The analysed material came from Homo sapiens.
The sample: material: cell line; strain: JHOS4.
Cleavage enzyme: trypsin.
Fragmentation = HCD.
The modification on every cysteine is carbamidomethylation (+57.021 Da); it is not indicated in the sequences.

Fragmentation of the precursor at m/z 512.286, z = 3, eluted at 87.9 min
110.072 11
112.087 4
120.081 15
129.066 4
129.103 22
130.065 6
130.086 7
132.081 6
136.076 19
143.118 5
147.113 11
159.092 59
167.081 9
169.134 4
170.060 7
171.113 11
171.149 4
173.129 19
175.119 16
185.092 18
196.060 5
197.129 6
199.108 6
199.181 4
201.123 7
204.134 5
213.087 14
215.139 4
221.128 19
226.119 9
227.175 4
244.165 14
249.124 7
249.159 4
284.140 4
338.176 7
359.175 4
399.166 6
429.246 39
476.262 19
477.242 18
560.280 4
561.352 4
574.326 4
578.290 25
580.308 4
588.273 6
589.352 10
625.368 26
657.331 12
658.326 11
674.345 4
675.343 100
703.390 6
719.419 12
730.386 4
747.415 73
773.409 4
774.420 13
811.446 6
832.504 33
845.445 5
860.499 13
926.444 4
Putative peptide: RVGYLTGLPTTNSR
Probability correct: 0.90
PTMs: none; Monoisotopic mass: 1533.8263 Da; Intensity explained: 45%; Backbone bonds with an ion: 8 of 13; Protein match: Ankyrin repeat and SAM domain-containing protein 1A (ANKS1A, Q92625); Position in protein: 565-578; Organism: Homo sapiens
Annotated peaks: 175.12: y1+, 477.24: y4+, 578.29: y5+, 675.34: y6+, 338.18: y6++, 845.45: y8+, 476.26: b4+, 589.35: b5+, 747.42: b7+, 860.50: b8+, 560.28: y5-H2O+, 657.33: y6-H2O+, 730.39: b7-NH3+, 561.35: a5+, 719.42: a7+, 832.50: a8+, 112.09: imm. R-NH3, 136.08: imm. Y